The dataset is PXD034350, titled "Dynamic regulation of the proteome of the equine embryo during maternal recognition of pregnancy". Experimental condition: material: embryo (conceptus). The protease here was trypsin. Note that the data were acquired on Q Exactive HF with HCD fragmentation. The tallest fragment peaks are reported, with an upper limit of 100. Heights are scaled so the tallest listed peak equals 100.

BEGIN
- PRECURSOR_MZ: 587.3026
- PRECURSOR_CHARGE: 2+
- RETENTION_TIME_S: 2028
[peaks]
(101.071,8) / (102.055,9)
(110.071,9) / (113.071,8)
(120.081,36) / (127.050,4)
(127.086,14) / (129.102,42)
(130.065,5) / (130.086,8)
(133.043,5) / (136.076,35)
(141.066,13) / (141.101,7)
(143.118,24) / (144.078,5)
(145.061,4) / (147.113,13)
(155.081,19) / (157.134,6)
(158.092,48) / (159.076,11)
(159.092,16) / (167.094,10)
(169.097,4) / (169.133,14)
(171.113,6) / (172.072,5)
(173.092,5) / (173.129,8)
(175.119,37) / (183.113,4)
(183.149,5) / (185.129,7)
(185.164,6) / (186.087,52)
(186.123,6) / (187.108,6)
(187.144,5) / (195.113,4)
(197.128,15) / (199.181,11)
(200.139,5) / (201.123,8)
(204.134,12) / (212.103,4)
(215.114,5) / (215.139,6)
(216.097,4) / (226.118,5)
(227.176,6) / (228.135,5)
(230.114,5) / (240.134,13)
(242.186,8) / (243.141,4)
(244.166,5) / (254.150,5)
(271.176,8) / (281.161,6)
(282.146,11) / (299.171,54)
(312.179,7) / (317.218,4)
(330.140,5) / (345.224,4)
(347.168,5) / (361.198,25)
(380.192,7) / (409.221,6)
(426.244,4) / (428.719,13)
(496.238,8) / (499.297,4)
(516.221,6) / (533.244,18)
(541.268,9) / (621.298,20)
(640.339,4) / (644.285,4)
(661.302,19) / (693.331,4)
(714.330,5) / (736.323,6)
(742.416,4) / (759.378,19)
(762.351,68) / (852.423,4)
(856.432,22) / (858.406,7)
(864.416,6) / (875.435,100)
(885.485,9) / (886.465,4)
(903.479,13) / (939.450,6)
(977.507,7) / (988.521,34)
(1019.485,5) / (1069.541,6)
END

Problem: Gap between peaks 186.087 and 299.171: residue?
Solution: The spacing of 113.084 matches leucine or isoleucine (L/I), whose residue mass is 113.084.

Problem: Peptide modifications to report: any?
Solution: Yes, it is modified: carbamidomethylation on D8.

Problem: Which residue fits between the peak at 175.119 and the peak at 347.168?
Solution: Peak-to-peak difference 172.049; matches aspartate (D) with carbamidomethylation, residue mass 172.048.

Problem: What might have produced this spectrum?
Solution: NAILTQWD[Carbamidomethyl]R [probable]

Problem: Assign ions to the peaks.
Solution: 175.119 [y1 +R] | 347.168 [y2 +D[Carbamidomethyl]] | 533.244 [y3 +W] | 661.302 [y4 +Q] | 762.351 [y5 +T] | 875.435 [y6 +L] | 988.521 [y7 +I] | 186.087 [b2 +NA] | 299.171 [b3 +I] | 330.140 [y2-17] | 516.221 [y3-17] | 644.285 [y4-17] | 858.406 [y6-17] | 281.161 [b3-18] | 282.146 [b3-17] | 158.092 [a2] | 271.176 [a3] | 157.134 [internal AI-28] | 185.129 [internal AI] | 187.144 [internal LT-28] | 197.128 [internal LT-18] | 199.181 [internal IL-28] | 212.103 [internal TQ-18] | 215.139 [internal LT] | 227.176 [internal IL] | 230.114 [internal TQ] | 101.071 [imm(Q)] | 159.092 [imm(W)]

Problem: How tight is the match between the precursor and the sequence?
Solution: Calculation gives m/z 587.3042, hence an error of -2.7 ppm.

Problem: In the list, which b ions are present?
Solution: b2 and b3.

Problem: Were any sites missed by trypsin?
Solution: Count: 0.